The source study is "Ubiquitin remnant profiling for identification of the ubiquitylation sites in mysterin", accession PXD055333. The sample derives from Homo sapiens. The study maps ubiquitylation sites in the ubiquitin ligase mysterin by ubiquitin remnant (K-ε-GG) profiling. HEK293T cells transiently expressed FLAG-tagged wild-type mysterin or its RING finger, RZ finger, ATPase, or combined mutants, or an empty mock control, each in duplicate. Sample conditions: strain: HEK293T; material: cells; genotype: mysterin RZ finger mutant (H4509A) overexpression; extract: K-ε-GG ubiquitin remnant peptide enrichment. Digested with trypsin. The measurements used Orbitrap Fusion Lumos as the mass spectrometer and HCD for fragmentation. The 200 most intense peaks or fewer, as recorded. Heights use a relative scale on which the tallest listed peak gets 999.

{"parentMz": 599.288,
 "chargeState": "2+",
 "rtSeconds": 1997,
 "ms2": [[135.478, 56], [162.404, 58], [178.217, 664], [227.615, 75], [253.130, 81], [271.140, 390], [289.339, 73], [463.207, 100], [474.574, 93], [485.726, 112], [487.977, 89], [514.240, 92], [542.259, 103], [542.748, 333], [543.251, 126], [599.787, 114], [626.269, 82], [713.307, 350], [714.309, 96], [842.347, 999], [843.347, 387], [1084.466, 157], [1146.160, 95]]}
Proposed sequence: LK[GG]ESYC[Carbamidomethyl]QR
Match confidence: 99%
PTMs: a diglycine remnant of ubiquitin on K2 and carbamidomethylation on C6 | Molecular formula: C49H80N16O17S | Calculated mass: 1196.5608 Da | Matched intensity: 56% | Bonds covered: 5 of 7 | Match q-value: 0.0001 | Source protein: Small ubiquitin-related modifier 1 (SUMO1, P63165) | Protein's organism: Homo sapiens | Order not fixed by the main ion series: C6-R8
Peak assignments:
y3 463.207
y7^2 542.748
y7^2 13C 543.251
y4 626.269
y5 713.307
y5 13C 714.309
y6 842.347
y6 13C 843.347
y7 1084.466